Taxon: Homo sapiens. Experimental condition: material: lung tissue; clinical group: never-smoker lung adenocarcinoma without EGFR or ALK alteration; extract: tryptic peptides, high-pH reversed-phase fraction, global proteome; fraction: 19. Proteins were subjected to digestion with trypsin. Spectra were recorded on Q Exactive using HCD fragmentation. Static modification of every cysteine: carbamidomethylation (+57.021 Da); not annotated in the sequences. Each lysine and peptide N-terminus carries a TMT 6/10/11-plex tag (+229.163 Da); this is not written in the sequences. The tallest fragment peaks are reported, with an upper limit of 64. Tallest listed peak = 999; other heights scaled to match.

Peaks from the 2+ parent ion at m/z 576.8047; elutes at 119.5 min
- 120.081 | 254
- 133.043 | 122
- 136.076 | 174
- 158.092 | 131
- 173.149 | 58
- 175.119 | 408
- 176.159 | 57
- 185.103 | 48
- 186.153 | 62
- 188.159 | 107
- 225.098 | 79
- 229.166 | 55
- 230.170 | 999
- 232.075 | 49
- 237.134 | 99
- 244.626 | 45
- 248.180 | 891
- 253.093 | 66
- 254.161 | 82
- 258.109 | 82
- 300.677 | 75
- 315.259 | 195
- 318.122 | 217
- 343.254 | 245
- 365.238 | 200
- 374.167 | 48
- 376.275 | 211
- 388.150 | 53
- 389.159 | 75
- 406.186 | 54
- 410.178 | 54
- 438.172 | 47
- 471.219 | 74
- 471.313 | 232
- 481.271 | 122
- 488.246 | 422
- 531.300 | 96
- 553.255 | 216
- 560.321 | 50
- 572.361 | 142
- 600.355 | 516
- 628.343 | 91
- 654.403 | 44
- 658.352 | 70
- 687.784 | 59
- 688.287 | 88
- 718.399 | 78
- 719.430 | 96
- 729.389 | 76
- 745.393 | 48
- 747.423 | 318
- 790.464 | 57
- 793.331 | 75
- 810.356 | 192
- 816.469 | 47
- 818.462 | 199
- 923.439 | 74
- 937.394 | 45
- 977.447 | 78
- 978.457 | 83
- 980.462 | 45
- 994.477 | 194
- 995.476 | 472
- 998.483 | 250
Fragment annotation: 175.119 y1, 406.186 y3, 553.255 y4, 810.356 y6, 343.254 b1, 471.313 b2, 600.355 b3, 747.423 b4, 818.462 b5, 158.092 y1-NH3, 318.122 y2-NH3, 389.159 y3-NH3, 793.331 y6-NH3, 315.259 a1, 572.361 a3, 719.430 a4, 790.464 a5, 120.081 imm F, 133.043 imm C(cam), 230.170 intact tag
Best match: IQEFACR (prob. 0.99)
Mods: only the fixed ones; Mass error: -1.0 ppm; Share of listed intensity explained: 47%; Bonds covered: 6 of 6; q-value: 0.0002; Protein match: Alpha-mannosidase 2C1 (MAN2C1, Q9NTJ4); Taxon: Homo sapiens; Observed mass: 1151.595 Da